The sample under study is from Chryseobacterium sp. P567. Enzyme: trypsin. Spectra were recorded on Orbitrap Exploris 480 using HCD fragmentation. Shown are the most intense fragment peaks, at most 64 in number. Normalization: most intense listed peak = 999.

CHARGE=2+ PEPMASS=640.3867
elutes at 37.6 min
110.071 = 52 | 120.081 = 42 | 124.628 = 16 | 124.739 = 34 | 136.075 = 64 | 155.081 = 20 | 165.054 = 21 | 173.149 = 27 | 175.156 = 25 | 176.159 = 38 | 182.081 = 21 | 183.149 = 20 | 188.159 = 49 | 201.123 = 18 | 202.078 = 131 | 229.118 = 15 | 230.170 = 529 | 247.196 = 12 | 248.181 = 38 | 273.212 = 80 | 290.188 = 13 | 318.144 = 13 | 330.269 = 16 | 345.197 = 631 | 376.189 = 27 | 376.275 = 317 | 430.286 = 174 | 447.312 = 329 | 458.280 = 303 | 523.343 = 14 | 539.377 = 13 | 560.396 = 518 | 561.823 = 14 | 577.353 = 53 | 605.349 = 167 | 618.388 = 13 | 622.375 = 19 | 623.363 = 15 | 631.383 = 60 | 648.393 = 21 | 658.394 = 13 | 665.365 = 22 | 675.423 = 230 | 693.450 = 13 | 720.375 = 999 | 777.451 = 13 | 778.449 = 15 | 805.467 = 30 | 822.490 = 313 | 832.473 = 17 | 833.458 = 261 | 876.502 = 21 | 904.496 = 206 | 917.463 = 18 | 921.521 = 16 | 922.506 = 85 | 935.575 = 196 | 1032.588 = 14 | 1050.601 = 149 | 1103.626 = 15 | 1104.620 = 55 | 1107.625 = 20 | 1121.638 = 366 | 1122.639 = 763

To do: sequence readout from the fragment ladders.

The precursor at m/z 640.3867 with charge 2+ has a neutral mass of 1278.759 Da.

The y series goes from the C-terminus, and its starting value is water plus a proton (19.018):
y1 376.275: +357.257 = K(+229.16)
y2 447.312: +71.037 = A
y3 560.396: +113.084 = L/I
y4 675.423: +115.027 = D
y5 822.490: +147.067 = F
y6 935.575: +113.085 = L/I
How far from the last y ion to MH+? 344.19 = D with the terminal +229.16

b ions: N-terminus first, starting mass one proton (1.007):
b1 345.197: +344.190 = D with the terminal +229.16
b2 458.280: +113.083 = L/I
b3 605.349: +147.069 = F
b4 720.375: +115.026 = D
b5 833.458: +113.083 = L/I
b6 904.496: +71.038 = A
Delta (MH+ - H2O - last b): 357.26 = K(+229.16)

The spectrum is assigned to [TMT6plex]-DIFDIAK[TMT6plex], calculated mass 1278.759 Da. Caveat: nothing in these steps tells L from I.

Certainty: 99%
Marked peaks: 120.081 imm F | 201.123 int. DI-CO | 229.118 int. DI | 230.170 intact tag | 345.197 b1 | 376.189 int. IFD | 376.275 y1 | 430.286 a2 | 447.312 y2 | 458.280 b2 | 560.396 y3 | 577.353 a3 | 605.349 b3 | 631.383 prec-H2O++ | 658.394 y4-NH3 | 675.423 y4 | 720.375 b4 | 805.467 y5-NH3 | 822.490 y5 | 833.458 b5 | 876.502 a6 | 904.496 b6 | 935.575 y6